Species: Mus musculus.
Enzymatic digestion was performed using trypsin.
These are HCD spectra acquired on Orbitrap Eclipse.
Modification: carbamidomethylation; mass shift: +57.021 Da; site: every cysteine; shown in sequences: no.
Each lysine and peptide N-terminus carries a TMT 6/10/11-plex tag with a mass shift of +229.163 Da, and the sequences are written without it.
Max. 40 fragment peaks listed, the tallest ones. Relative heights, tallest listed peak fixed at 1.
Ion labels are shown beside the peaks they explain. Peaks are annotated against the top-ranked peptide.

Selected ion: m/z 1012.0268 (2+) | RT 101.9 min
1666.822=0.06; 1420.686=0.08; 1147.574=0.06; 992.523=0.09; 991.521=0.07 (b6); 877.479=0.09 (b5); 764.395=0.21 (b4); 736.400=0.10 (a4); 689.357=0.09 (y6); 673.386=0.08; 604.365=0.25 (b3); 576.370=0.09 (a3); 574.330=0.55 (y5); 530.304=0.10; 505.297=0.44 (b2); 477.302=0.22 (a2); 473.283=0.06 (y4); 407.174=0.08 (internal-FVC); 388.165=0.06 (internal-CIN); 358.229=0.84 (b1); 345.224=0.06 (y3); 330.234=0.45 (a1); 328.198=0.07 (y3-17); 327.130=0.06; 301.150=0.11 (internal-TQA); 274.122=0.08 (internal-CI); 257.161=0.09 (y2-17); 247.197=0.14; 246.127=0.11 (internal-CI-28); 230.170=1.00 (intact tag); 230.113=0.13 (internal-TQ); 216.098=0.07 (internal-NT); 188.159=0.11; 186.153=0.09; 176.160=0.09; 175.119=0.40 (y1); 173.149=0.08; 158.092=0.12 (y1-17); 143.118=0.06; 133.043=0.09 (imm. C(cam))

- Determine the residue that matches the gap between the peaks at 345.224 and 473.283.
  The two peaks differ by 128.059; this matches glutamine (Q), residue mass 128.059.

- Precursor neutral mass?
  Mass (neutral) 2022.039 Da, computed as (m/z − 1.00728) × 2.

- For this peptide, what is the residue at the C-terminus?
  R (arginine).

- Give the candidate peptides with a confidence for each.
  QFVCINTLEDTQAVR
Confidence in the match: confident, 99%

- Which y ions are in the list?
  y1, y3, y4, y5 and y6.

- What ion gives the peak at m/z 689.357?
  The ion at m/z 689.357 is y6, corresponding to the last 6 residues (DTQAVR), charge 1+.

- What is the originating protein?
  WD repeat-containing protein 47 (Wdr47, Q8CGF6), residues 597 to 611.

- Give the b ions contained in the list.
  b1, b2, b3, b4, b5 and b6.